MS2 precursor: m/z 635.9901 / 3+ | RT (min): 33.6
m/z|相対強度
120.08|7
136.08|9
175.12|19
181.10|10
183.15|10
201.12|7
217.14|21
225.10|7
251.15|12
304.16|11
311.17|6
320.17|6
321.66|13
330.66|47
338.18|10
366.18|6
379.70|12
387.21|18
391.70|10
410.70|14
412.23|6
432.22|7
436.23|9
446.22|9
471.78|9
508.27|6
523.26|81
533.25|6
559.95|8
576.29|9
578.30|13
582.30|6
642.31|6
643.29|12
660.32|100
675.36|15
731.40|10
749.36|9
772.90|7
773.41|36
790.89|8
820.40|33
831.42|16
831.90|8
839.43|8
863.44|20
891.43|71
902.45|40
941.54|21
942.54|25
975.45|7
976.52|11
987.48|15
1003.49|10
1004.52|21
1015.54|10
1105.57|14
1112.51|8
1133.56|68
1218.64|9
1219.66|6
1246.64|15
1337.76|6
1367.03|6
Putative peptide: YRDNLSAALEIHSFNR (0.99)
PTMs: none
Calculated monoisotopic mass: 1904.9493 Da
Error: -0.4 ppm
Intensity explained: 72%
Precursor neutral mass: 1904.948 Da
Stretches of unproven order: Y1-R2, D3-S6, F14-N15
Peak labels: immonium F at 120.08, immonium Y at 136.08, y1 at 175.12, internal LS at 201.12, internal HS at 225.10, internal IH at 251.15, b2 at 320.17, y5-H2O^2 at 321.66, y5^2 at 330.66, internal IHS at 338.18, b6-H2O^2 at 366.18, y6^2 at 387.21, b7^2 at 410.70, y3 at 436.23, b8^2 at 446.22, y8^2 at 508.27, y4 at 523.26, y5-H2O at 642.31, y5-NH3 at 643.29, y5 at 660.32, b6 at 749.36, y6 at 773.41, b7 at 820.40, y15-NH3^2 at 863.44, b8 at 891.43, y7 at 902.45, a9 at 976.52, b9-NH3 at 987.48, b9 at 1004.52, y8 at 1015.54, a10 at 1105.57, b10 at 1133.56, a11 at 1218.64, b11 at 1246.64

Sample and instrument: The protease here was trypsin. MS instrument: Orbitrap Fusion.